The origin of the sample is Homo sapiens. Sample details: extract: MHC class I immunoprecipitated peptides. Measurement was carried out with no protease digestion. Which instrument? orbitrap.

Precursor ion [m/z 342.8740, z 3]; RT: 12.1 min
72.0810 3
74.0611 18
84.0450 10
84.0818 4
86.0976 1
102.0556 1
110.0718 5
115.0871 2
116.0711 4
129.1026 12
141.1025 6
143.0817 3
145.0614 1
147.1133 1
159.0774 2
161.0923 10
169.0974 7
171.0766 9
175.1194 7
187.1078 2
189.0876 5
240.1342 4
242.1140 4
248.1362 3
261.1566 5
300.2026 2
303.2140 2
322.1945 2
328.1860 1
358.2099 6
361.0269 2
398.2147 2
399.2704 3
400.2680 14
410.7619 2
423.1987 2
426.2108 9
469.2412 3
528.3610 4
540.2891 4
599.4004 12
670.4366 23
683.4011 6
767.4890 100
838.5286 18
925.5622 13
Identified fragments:
mz,ion
175.1194,y1 +R
303.2140,y2 +K
400.2680,y3 +P
528.3610,y4 +K
599.4004,y5 +A
300.2026,y5++
670.4366,y6 +A
767.4890,y7 +P
838.5286,y8 +A
925.5622,y9 +S
189.0876,b2 +TS
171.0766,b2-H2O
242.1140,b3-H2O
74.0611,a1
161.0923,a2
115.0871,int(AA-CO)
141.1025,int(AP-CO)
143.0817,int(AA)
159.0774,int(SA)
169.0974,int(AP)
240.1342,int(APA)
84.0818,imm. K-NH3
Peptide: TSAPAAKPKR (99%)
Modified residues: none | Chemical formula: C44H79N15O13 | Explained intensity: 75% | Cleavages seen: 9 of 9 | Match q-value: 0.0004 | Protein's organism: Homo sapiens | Observed mass: 1025.600 Da